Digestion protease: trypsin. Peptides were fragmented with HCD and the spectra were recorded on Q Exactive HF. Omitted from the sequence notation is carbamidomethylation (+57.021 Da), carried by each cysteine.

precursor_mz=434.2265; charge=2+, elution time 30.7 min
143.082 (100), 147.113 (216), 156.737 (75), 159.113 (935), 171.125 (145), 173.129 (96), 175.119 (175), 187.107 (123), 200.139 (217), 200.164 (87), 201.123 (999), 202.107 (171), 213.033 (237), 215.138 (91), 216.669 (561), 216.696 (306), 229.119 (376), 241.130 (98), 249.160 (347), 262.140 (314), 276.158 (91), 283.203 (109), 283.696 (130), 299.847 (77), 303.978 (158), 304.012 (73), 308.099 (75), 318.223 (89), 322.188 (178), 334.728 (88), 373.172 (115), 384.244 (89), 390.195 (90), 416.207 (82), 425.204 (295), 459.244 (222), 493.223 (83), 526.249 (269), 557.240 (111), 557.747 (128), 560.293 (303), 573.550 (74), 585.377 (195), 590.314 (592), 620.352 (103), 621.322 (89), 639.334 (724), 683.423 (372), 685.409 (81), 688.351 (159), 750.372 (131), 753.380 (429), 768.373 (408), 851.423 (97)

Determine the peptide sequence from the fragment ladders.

Precursor: m/z 434.2265; charge: 2+; neutral mass: 866.438 Da.

Here is the y series, read from the C-terminus and starting from water plus a proton (19.018):
y1 147.113: +128.095 = K
y2 262.140: +115.027 = D
y3 425.204: +163.064 = Y
y4 526.249: +101.045 = T
y5 639.334: +113.085 = L/I
y6 768.373: +129.039 = E
Spacing between the final y ion and MH+: 99.07 = V

The spectrum is assigned to VELTYDK, calculated mass 866.439 Da. The mass differences alone cannot distinguish L from I.

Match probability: 99%
What each peak is: 147.113 y1 | 262.140 y2 | 425.204 y3 | 526.249 y4 | 639.334 y5 | 768.373 y6 | 229.119 b2 | 621.322 y5-H2O | 750.372 y6-H2O | 201.123 a2